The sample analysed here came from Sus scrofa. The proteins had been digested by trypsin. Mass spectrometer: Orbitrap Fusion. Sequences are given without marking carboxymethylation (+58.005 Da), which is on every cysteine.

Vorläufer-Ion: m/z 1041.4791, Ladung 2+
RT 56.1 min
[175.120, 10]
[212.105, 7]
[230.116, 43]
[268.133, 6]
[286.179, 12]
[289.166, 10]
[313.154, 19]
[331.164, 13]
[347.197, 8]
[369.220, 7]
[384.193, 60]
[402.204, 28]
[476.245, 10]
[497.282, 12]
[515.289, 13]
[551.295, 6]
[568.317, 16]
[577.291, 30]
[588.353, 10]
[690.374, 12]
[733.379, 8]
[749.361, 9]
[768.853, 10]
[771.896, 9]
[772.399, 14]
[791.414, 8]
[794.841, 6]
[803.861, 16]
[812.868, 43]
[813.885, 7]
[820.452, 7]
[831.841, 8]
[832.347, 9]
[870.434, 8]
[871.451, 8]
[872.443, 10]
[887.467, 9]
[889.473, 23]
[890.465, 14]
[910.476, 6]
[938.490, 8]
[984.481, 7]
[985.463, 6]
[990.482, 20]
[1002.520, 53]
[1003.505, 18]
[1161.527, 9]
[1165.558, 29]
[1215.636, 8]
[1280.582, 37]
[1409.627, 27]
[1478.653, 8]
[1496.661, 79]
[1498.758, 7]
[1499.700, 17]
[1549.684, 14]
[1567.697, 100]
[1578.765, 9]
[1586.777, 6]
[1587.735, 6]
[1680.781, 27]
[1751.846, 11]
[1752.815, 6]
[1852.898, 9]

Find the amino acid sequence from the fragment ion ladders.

The precursor ion at m/z 1041.4791 carries charge 2+, so its neutral mass is 2080.944 Da.

y series read C-terminus first; origin at water plus a proton (19.018):
y? 347.197: +328.179 = a stretch that the mass alone does not identify
y? 476.245: +129.048 = E
y? 577.291: +101.046 = T
y? 690.374: +113.083 = L/I
y? 791.414: +101.040 = T
y? 1002.520: +211.106 = a gap that could be N + P
y? 1165.558: +163.038 = M(+31.99)
y? 1280.582: +115.024 = D
y? 1409.627: +129.045 = E
y? 1496.661: +87.034 = S
y? 1567.697: +71.036 = A
y? 1680.781: +113.084 = L/I
Step from the last y ion to MH+: 401.17 = a stretch that the mass alone does not identify

b ladder as read from the N-terminus, with a proton (1.007) as the base:
b2 230.116: +229.109 = a gap that could be Q + T
b3 331.164: +101.048 = T
b4 402.204: +71.040 = A
b5 515.289: +113.085 = L/I

These singly charged ions give only part of the sequence: [229.109 Da]TALASEDM[+31.9898][211.106 Da]TLTE[328.179 Da]. L = Leu or Ile.

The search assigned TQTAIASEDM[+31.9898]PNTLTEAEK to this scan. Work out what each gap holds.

229.109: TQ, 229.106 by calculation
211.106: PN, 211.096 by calculation
328.179: AEK, 328.175 by calculation
Peptide mass: 2080.947 Da (calculated).

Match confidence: 90%
Interpreted peaks:
347.197  y3
476.245  y4
577.291  y5
690.374  y6
791.414  y7
1002.520  y9
1165.558  y10
1280.582  y11
1409.627  y12
1496.661  y13
1567.697  y14
1680.781  y15
230.116  b2
331.164  b3
402.204  b4
515.289  b5
887.467  y8-18
1478.653  y13-18
1549.684  y14-18
212.105  b2-18
313.154  b3-18
384.193  b4-18
497.282  b5-18
568.317  b6-18
286.179  TAI internal